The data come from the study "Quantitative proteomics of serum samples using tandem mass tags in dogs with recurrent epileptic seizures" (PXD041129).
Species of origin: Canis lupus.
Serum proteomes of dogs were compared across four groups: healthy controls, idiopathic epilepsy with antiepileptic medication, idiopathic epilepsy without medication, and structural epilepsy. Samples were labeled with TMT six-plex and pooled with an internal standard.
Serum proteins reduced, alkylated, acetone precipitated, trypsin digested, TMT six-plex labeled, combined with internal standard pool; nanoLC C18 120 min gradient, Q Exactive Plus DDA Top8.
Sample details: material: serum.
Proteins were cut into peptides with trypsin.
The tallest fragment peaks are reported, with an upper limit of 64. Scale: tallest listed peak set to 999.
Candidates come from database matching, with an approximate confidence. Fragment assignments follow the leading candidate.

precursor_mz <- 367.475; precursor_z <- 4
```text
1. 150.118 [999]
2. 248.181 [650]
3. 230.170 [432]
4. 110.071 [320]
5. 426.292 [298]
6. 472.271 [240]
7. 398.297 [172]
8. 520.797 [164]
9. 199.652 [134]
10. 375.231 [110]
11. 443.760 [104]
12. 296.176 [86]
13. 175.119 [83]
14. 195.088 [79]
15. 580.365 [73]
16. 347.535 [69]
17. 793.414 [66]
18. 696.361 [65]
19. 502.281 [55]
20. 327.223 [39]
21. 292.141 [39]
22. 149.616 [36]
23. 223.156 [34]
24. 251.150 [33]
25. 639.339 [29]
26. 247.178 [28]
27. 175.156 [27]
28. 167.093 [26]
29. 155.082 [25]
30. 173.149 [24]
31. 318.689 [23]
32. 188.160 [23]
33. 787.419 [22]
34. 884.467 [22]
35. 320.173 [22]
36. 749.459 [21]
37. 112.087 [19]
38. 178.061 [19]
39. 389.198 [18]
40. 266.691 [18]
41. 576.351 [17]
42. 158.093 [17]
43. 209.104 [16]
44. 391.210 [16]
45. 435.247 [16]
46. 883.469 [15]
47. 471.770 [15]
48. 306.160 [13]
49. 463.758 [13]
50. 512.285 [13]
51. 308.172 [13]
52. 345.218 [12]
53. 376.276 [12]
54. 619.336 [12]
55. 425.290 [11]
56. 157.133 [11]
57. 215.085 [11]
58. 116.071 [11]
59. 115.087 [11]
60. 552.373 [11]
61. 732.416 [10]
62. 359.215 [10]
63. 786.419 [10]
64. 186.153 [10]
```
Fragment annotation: none made
Peptide call: unidentified